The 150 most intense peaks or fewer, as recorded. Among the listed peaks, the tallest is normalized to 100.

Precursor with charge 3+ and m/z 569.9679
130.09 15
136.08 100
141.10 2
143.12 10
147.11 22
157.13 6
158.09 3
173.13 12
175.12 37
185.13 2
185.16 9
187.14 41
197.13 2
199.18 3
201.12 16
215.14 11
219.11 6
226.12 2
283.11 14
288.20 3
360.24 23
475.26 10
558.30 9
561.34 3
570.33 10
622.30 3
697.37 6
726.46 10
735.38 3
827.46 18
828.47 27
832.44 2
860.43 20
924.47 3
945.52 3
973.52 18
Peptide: IRYYTYLIM[Oxidation]N[Deamidated]KGR
Chance of being right: 98%
Runners-up: none close
Molecular formula: C78H122N20O21S
Precursor mass error: +0.3 ppm
Share of listed intensity explained: 48%
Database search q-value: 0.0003
Order taken from the database: I1-T5, K11-G12
Fragment annotation:
136.08  imm(Y)
158.09  y1-NH3
175.12  y1
360.24  y3
475.26  y4
558.30  y5-CH4SO
622.30  y5
697.37  b5
735.38  y6
860.43  b6
945.52  a7
973.52  b7

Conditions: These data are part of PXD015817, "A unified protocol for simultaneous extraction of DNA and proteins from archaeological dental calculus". This sample is of Homo sapiens origin. Sample conditions: material: archaeological dental calculus. Proteolysis was carried out with trypsin. Run on Q Exactive.